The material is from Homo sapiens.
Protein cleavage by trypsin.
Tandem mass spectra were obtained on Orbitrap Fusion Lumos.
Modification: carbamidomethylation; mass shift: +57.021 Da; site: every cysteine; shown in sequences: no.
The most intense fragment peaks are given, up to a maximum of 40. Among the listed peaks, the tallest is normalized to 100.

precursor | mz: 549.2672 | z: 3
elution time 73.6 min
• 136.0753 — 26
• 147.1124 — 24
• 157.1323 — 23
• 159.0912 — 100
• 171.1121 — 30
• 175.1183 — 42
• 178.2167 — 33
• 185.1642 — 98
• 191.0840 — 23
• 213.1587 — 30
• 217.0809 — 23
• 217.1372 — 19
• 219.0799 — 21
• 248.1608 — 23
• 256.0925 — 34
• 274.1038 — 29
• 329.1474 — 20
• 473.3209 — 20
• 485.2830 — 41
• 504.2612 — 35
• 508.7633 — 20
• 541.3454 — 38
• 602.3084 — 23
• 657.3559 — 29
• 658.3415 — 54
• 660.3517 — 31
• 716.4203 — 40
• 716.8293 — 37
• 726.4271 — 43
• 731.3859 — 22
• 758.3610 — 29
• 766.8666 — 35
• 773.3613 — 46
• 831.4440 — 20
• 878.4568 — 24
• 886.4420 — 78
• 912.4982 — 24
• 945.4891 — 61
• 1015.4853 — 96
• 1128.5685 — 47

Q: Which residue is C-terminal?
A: Lysine [K].

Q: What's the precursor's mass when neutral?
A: That works out to 1644.780 Da: (m/z − 1.00728) × 3.

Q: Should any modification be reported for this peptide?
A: No, none to report.

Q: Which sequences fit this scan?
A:
1. IGTDMLELDCHITK (near certain)

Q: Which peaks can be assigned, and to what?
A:
mz,ion
147.1124,y(1)
171.1121,b(2)
248.1608,y(2)
256.0925,int GTD-H2O
274.1038,int GTD
773.3613,y(6)
886.4420,y(7)
1015.4853,y(8)
1128.5685,y(9)

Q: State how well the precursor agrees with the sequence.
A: Theoretical m/z = 549.2690, thus error = -3.3 ppm.

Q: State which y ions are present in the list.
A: y1, y2, y6, y7, y8 and y9.

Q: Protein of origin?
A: Lysophospholipase D GDPD1 (GDPD1, Q8N9F7), residues 66 to 79.

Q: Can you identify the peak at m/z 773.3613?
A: Ion y(6) is the peak at m/z 773.3613: the last 6 residues (DCHITK), charge 1+.